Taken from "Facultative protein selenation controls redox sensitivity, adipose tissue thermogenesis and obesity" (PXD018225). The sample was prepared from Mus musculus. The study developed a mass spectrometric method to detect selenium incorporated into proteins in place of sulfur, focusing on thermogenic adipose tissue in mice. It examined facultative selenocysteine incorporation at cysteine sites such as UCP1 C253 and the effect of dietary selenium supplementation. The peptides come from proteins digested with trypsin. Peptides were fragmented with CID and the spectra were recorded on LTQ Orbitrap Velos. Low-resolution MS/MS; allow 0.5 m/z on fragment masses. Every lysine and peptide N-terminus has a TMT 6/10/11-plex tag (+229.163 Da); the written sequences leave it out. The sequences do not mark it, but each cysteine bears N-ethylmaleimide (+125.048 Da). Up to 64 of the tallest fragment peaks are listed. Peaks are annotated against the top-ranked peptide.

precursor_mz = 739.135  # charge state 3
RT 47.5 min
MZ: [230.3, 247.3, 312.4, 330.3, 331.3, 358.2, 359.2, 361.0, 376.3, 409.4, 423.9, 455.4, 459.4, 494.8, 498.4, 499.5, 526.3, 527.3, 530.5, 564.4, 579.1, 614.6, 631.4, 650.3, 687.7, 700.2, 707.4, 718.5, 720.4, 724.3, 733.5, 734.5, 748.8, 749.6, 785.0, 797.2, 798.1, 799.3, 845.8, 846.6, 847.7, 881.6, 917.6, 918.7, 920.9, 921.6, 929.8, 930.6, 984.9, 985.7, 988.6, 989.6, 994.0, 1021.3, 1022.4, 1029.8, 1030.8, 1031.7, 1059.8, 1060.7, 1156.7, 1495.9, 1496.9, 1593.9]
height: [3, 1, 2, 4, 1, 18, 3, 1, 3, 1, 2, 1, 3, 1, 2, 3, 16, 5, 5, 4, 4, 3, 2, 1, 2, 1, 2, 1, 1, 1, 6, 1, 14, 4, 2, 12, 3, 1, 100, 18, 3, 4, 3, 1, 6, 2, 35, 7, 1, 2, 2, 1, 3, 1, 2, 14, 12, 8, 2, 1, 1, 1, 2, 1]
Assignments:
mz,ion
376.3,y1 +K
733.5,y2 +K
846.6,y3 +L
917.6,y4 +A
459.4,y4^2+
988.6,y5 +A
530.5,y6^2+ +A
1495.9,y10
748.8,y10^2+
499.5,y10^3+
797.2,y11^2+ +P
845.8,y12^2+ +P
929.8,y14^2+ +PA
358.2,b1 +Q
526.3,b3 +PA
579.1,b9^2+
330.3,a1
498.4,a3
527.3,b3 isotope
734.5,y2 isotope
847.7,y3 isotope
918.7,y4 isotope
989.6,y5 isotope
Assignment: QPAPPPPLEAAALKK
Assignment confidence: almost certain
Cleavages seen: 10 of 14